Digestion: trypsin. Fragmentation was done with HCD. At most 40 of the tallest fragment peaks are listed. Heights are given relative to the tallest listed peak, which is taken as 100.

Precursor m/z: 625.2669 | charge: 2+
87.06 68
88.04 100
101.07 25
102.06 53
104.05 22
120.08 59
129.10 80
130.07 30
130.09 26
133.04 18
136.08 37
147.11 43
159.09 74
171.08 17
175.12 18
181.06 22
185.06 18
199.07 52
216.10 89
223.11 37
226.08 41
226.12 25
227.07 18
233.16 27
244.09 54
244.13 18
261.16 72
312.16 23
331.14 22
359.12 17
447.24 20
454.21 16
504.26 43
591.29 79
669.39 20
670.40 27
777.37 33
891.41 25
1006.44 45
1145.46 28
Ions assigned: 147.11 y1 +K, 261.16 y2 +N, 447.24 y3 +W, 504.26 y4 +G, 591.29 y5 +S, 777.37 y6 +W, 891.41 y7 +N, 1006.44 y8 +D, 244.09 b2 +NE, 359.12 b3 +D, 129.10 y1-H2O, 130.09 y1-NH3, 244.13 y2-NH3, 226.08 b2-H2O, 227.07 b2-NH3, 87.06 a1, 216.10 a2, 331.14 internal-WSG, 88.04 imm D, 102.06 imm E, 159.09 imm W
What it could be:
1. NEDNWSGWNK (99%)
Elemental formula: C54H72N16O19
Calculated monoisotopic mass: 1248.5160 Da
Bonds covered: 8 of 9